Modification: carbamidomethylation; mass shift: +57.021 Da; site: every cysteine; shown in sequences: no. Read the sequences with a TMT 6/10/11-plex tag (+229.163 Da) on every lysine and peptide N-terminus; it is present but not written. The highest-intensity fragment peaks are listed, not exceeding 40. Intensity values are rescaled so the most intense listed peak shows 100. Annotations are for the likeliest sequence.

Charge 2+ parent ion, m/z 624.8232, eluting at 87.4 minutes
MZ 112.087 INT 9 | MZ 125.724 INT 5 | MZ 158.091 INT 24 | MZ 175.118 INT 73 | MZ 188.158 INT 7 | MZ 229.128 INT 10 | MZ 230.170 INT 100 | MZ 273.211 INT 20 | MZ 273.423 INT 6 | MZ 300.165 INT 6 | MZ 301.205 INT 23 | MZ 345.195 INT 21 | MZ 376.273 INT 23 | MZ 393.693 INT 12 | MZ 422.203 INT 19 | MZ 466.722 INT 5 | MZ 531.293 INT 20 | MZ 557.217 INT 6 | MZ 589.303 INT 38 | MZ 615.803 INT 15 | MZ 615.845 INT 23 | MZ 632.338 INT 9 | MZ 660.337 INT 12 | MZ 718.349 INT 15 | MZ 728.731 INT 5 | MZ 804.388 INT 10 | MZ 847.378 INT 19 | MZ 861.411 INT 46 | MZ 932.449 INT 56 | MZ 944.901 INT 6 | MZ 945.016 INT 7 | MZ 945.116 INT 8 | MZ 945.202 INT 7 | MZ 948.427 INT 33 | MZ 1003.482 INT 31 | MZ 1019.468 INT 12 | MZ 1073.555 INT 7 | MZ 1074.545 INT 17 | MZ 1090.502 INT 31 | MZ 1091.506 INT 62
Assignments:
immonium R-NH3 112.087
y1-NH3 158.091
y1 175.118
y2-NH3 229.128
intact tag 230.170
a1 273.211
y3-NH3 300.165
b1 301.205
b3 531.293
y7 589.303
a4 632.338
b4 660.337
y8 718.349
b6 804.388
y9 847.378
b7 861.411
b8 932.449
y10 948.427
b9 1003.482
Putative peptide: ATEEGSGAAAR
Estimated probability: 99%
Elemental formula: C47[13C]4H86N15[15N]O20; Calculated mass: 1247.6309 Da; Error: +0.8 ppm; Matched intensity: 65%; Backbone bonds with an ion: 9 of 10; Observed mass: 1247.632 Da

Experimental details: The origin of the sample is Chlamydomonas reinhardtii. The study asks how the kinase CDKL5 (LF5) is activated by LF2 and how its loss changes cilia in Chlamydomonas. Purified flagella from wild type and lf5 mutant cells, along with CDKL5 mutant and rescued strains, were compared by TMT-labelled proteomics and phosphoproteomics. Each run holds a TMT mix of several strains. The protein sample was treated with trypsin for digestion. Ions fragmented via HCD.